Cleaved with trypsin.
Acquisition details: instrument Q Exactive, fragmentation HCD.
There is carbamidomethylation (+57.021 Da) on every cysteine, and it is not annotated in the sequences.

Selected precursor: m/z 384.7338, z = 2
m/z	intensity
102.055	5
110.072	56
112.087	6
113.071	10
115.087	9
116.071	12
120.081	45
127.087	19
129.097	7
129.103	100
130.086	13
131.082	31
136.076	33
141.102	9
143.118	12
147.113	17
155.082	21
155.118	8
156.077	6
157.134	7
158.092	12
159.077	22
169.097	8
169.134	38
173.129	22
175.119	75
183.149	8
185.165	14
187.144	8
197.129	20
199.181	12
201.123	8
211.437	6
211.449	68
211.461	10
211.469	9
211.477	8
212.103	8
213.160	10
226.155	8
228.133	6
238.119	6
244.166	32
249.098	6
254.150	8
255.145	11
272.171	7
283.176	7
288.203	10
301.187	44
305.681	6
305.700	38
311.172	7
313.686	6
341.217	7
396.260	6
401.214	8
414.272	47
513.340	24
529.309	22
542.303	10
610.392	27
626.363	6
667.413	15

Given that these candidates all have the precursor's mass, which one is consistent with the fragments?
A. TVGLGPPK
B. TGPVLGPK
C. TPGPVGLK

Final answer: B, TGPVLGPK.

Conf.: high, 99%
Annotated peaks: [(147.113, "y1 +K"), (244.166, "y2 +P"), (301.187, "y3 +G"), (414.272, "y4 +L"), (513.340, "y5 +V"), (610.392, "y6 +P"), (305.700, "y6^2+"), (667.413, "y7 +G"), (159.077, "b2 +TG"), (129.103, "y1-H2O"), (130.086, "y1-NH3"), (226.155, "y2-H2O"), (283.176, "y3-H2O"), (396.260, "y4-H2O"), (238.119, "b3-H2O"), (131.082, "a2"), (228.133, "a3"), (254.150, "internal-GPV")]